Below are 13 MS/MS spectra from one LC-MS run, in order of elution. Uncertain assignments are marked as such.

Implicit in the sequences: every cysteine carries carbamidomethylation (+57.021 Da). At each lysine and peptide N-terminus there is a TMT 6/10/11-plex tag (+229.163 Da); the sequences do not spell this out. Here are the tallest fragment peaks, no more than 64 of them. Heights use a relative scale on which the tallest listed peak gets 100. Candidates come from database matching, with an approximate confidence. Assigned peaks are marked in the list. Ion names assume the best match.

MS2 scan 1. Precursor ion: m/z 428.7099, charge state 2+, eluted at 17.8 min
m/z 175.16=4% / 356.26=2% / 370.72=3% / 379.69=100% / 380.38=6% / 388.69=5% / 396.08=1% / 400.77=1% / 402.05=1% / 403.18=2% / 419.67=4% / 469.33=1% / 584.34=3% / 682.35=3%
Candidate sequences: unknown

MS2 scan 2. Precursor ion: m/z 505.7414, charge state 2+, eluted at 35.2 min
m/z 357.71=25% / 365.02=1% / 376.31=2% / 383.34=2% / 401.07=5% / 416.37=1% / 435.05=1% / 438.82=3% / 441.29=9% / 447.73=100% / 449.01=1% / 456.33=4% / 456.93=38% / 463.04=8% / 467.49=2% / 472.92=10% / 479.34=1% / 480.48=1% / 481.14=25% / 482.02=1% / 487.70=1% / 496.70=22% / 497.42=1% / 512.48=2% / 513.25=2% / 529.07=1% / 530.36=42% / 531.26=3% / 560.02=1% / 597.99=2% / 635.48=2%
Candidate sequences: unknown

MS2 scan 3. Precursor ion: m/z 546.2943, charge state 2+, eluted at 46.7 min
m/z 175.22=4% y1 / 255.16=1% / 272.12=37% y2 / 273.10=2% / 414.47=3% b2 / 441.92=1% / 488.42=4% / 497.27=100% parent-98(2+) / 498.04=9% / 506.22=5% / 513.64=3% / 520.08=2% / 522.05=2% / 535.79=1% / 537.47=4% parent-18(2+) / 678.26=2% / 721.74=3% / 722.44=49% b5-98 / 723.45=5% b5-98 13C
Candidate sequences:
- ALPQT[+79.9663]PR - about even, 40%
- none of these - about even, 60%

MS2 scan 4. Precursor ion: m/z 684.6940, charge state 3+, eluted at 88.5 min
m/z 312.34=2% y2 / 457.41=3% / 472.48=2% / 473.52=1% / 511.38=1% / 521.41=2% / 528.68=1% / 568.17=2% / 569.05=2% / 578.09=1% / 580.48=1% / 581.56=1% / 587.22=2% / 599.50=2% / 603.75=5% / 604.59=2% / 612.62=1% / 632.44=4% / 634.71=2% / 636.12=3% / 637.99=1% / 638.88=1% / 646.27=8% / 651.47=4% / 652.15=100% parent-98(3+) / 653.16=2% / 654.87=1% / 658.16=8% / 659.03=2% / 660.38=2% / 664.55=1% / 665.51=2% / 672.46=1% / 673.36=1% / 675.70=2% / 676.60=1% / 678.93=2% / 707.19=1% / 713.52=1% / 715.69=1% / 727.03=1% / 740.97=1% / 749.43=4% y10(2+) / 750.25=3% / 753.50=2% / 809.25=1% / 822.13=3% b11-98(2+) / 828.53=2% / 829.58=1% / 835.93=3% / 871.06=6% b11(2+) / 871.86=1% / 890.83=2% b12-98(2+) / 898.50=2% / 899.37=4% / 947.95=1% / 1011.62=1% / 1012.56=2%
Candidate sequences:
- TGS[+79.9663]KELLWSAEHR - about even, 40%
- T[+79.9663]GSKELLWSAEHR - less likely, 15%
- none of these - about even, 45%

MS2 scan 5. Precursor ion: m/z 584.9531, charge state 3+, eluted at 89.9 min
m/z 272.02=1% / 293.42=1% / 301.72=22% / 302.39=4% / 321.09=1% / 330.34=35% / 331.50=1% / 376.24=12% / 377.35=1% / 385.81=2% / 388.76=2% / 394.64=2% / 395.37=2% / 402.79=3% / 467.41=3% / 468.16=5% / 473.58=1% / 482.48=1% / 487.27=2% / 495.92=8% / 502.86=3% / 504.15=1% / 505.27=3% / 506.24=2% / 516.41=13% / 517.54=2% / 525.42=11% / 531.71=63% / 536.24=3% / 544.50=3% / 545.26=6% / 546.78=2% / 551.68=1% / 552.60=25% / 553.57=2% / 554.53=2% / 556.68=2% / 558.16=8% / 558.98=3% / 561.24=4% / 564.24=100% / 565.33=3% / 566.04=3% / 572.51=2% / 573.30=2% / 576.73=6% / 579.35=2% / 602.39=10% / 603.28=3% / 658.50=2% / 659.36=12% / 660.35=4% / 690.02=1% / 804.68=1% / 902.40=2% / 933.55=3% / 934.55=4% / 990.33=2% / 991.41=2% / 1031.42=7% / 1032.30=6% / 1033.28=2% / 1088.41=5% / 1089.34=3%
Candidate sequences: no peptide assigned

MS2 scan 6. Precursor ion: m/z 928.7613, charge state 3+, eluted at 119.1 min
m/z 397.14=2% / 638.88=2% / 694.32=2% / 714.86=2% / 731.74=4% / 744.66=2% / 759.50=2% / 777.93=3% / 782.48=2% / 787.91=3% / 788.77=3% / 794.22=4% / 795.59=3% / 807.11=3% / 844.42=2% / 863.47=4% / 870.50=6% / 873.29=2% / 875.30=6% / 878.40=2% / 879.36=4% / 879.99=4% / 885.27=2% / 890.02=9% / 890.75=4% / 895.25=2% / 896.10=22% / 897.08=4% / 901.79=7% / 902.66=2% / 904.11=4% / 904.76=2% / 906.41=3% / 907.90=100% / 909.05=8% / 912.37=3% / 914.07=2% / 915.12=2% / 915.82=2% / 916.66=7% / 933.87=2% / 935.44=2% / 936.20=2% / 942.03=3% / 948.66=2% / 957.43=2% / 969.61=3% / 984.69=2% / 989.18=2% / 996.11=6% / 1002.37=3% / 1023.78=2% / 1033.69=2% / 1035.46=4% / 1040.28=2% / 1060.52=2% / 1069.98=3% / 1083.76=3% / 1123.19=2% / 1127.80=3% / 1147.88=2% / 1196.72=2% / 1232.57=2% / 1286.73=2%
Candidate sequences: none found

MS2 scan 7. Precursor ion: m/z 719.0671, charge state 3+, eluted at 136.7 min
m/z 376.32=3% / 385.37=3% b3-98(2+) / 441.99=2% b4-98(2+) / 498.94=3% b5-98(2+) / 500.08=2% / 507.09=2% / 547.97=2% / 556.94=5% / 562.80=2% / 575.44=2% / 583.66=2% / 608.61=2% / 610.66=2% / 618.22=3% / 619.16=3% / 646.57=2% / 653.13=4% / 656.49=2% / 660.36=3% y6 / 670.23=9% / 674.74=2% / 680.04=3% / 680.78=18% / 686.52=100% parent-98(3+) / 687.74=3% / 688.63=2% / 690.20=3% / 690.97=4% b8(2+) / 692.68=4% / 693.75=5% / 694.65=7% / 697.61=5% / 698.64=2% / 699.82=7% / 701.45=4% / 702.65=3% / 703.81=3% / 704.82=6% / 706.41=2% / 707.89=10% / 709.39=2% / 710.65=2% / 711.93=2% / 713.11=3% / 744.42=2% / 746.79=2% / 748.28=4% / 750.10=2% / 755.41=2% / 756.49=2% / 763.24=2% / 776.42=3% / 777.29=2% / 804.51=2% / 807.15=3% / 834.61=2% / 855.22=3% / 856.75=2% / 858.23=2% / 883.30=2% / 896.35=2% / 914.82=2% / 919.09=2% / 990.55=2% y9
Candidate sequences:
- LKS[+79.9663]LNANTDITSLAR - about even, 40%
- none of these - about even, 60%

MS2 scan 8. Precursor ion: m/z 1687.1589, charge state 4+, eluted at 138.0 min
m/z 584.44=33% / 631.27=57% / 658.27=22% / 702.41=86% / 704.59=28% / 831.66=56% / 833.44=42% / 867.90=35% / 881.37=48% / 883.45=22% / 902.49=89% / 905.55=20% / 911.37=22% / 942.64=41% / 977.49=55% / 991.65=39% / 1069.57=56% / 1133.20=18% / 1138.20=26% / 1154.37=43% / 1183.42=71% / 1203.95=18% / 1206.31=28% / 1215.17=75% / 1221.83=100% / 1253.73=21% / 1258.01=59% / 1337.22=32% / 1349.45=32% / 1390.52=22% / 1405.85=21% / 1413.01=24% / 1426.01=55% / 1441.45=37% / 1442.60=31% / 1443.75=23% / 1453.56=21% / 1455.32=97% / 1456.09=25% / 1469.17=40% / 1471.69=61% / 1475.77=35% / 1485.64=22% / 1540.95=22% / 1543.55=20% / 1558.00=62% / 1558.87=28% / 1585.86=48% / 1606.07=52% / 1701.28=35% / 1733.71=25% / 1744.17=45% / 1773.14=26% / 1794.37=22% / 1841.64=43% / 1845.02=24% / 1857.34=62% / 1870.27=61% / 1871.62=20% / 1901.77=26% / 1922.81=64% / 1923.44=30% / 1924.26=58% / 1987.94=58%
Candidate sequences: no peptide assigned

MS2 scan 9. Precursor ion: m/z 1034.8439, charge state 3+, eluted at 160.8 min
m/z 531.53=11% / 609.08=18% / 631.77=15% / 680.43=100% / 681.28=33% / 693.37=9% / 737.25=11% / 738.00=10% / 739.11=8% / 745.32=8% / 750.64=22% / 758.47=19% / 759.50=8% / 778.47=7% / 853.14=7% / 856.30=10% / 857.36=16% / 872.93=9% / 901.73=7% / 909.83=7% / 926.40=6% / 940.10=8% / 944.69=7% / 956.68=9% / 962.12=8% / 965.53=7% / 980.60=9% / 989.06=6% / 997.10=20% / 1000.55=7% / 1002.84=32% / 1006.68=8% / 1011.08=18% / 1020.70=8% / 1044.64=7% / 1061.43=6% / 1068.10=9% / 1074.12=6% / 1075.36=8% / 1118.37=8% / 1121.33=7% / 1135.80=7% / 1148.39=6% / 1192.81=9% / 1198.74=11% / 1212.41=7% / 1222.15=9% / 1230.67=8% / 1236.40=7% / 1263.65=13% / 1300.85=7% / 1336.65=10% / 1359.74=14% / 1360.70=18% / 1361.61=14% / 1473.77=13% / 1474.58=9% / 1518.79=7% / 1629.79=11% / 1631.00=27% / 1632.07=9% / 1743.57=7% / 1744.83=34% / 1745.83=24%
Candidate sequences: unassigned

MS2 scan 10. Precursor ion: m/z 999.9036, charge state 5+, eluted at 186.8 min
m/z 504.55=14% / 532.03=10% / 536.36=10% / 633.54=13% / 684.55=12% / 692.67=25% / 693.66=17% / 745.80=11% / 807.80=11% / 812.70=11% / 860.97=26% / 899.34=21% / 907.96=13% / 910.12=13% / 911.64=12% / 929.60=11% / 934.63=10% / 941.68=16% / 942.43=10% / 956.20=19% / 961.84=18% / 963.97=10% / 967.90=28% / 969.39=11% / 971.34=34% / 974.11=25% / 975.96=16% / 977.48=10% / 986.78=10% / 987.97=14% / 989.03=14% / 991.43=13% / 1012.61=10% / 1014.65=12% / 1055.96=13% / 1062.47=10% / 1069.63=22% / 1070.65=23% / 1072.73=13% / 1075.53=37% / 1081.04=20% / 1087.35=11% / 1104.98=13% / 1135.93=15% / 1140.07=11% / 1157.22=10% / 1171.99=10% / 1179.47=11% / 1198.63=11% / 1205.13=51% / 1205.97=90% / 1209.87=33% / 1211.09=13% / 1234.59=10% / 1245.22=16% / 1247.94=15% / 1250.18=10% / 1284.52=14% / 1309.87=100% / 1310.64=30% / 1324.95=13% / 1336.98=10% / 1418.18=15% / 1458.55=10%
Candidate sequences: not identified

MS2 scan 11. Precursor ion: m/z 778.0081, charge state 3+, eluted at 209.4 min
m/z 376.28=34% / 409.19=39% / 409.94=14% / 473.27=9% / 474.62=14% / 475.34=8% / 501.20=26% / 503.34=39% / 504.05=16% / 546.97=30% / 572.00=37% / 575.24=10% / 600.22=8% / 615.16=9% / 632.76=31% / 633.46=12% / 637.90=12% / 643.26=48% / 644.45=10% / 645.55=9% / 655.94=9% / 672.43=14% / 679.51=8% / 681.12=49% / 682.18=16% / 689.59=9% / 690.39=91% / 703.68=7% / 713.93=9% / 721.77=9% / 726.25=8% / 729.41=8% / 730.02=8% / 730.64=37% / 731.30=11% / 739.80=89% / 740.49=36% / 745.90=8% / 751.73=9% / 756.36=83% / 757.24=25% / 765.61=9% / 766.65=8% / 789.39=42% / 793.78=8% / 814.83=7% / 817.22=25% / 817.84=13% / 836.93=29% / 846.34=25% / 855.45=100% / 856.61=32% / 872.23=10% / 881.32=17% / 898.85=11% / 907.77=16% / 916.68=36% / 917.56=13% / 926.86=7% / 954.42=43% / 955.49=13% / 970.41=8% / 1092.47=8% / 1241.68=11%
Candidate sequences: not identified

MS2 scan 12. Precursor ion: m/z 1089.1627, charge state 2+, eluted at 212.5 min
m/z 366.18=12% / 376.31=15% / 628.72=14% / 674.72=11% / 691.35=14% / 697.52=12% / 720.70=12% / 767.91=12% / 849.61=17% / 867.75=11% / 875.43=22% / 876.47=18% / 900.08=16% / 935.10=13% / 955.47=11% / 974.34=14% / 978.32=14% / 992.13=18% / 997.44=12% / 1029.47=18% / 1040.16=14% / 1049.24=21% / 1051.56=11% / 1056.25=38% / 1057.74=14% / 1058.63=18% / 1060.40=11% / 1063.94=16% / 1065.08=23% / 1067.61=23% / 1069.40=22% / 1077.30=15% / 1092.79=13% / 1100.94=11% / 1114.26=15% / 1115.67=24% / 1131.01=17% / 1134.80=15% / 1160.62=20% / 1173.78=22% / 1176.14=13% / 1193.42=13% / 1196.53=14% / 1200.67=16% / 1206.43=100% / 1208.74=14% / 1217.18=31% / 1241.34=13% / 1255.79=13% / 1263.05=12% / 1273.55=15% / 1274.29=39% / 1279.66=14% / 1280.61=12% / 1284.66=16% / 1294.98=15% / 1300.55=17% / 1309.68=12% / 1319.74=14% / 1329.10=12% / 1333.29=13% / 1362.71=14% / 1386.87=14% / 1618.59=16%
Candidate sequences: unidentified

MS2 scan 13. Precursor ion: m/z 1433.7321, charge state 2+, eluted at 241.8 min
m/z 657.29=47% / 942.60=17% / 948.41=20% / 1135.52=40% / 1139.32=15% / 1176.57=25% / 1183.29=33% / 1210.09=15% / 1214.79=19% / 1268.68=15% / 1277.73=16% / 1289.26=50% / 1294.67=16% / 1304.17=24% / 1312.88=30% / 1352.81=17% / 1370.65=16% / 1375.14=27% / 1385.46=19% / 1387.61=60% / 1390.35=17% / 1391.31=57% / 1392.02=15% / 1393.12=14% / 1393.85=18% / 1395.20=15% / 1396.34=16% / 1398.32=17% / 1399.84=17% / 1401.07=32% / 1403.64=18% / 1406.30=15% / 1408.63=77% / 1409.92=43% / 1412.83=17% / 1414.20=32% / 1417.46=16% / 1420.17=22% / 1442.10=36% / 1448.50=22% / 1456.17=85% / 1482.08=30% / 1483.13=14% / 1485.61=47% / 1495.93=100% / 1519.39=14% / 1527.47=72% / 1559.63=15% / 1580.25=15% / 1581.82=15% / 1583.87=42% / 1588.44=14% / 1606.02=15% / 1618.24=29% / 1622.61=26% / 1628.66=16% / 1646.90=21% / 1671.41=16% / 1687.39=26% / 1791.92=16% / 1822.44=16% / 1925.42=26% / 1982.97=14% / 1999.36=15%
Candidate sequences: no reliable match

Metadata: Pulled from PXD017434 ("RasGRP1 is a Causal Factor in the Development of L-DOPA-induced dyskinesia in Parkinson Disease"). Sample organism: Mus musculus. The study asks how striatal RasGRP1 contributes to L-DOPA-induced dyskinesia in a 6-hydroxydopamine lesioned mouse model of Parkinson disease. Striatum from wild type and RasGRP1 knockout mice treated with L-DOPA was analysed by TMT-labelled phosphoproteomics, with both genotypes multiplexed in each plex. Striatum lysed in RIPA, acetone precipitated, reduced/alkylated, trypsin digested, TMT labelled and pooled; phosphopeptides enriched with Fe-NTA; nanoLC on PepMap C18 (240 min gradient), Orbitrap Fusion SPS-MS3. Experimental condition: material: striatum; treatment: L-DOPA; extract: phosphopeptide enrichment (Fe-NTA). Proteolytic enzyme: trypsin. Run on Orbitrap Fusion, fragmented with CID. Fragments were measured at unit resolution, so match them within 0.5 m/z.